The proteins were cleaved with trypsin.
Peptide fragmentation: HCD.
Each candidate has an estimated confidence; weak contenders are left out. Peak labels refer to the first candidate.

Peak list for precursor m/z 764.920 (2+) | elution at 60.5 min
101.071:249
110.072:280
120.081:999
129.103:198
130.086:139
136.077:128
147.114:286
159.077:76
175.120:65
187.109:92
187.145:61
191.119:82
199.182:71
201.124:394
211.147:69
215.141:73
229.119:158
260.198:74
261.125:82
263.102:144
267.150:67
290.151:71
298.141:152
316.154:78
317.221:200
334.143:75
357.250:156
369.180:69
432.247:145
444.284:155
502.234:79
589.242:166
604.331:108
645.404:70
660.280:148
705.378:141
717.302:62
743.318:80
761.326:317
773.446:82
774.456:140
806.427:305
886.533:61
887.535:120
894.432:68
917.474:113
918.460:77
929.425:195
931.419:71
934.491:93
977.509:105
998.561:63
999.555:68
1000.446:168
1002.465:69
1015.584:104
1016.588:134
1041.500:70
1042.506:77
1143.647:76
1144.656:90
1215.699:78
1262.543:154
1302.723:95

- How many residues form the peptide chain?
  The peptide is 14 residues long.

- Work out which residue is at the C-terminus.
  K = lysine.

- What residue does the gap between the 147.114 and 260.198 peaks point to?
  The gap equals 113.084 and corresponds to leucine or isoleucine (L/I), which has a residue mass of 113.084.

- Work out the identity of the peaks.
  147.114 y1 +K, 260.198 y2 +L, 357.250 y3 +P, 444.284 y4 +S, 773.446 y7 +ESI, 886.533 y8 +I, 229.119 b2 +DL, 316.154 b3 +S, 129.103 y1-18, 130.086 y1-17, 298.141 b3-18, 369.180 b4-18, 201.124 a2, 101.071 imm Q

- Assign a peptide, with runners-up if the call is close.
  DLSAQQIESISPLK [almost certain, 99%]

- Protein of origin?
  Isoleucine--tRNA ligase, mitochondrial (ISM1, P48526), residues 145 to 158.

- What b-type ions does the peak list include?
  b2 and b3.